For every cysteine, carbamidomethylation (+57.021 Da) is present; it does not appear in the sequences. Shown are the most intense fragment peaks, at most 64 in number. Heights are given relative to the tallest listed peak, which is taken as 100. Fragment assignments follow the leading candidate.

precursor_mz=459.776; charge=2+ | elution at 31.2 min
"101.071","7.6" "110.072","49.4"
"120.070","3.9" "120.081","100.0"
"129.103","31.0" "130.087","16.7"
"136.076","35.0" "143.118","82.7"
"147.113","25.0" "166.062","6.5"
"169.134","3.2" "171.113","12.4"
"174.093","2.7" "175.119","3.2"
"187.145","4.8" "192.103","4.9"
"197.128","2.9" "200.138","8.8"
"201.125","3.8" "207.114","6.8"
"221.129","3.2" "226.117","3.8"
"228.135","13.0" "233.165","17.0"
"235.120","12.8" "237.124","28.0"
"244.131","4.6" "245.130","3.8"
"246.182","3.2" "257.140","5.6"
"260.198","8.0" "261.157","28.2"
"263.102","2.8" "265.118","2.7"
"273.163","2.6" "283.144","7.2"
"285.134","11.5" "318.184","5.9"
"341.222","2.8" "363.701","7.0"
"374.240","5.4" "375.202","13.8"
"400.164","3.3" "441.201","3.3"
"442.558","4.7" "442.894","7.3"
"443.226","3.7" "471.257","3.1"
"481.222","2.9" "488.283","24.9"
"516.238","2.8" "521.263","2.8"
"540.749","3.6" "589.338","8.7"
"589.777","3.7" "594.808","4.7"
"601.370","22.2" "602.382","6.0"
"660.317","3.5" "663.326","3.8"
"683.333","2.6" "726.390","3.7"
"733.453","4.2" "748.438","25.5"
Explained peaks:
y1 +K: 147.113
y2 +N: 261.157
y3 +I: 374.240
y4 +N: 488.283
y5 +L: 601.370
y6 +F: 748.438
b2 +GL: 171.113
b3 +F: 318.184
y1-18: 129.103
y1-17: 130.087
y2-17: 244.131
y4-17: 471.257
a2: 143.118
internal LN-28: 200.138
internal LN: 228.135
internal LNI: 341.222
internal FLN: 375.202
imm. F: 120.081
Interpretation: GLFLNINK (prob. 99%)
Mods: none
Calculated mass: 917.5335 Da
Explained intensity: 56%
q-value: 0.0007
Precursor neutral mass: 917.537 Da

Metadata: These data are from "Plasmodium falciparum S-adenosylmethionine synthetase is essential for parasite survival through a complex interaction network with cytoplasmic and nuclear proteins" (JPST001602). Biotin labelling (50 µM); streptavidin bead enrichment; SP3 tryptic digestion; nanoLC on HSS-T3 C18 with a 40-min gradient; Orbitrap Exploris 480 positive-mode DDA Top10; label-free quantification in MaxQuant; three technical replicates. Recorded for this sample: organism: Plasmodium falciparum; strain: NF54; extract: streptavidin pull-down of biotinylated proteins; method: nanoLC-MS/MS Orbitrap Exploris 480 DDA positive mode. The enzyme used for digestion was trypsin. The experiment used HCD for fragmentation.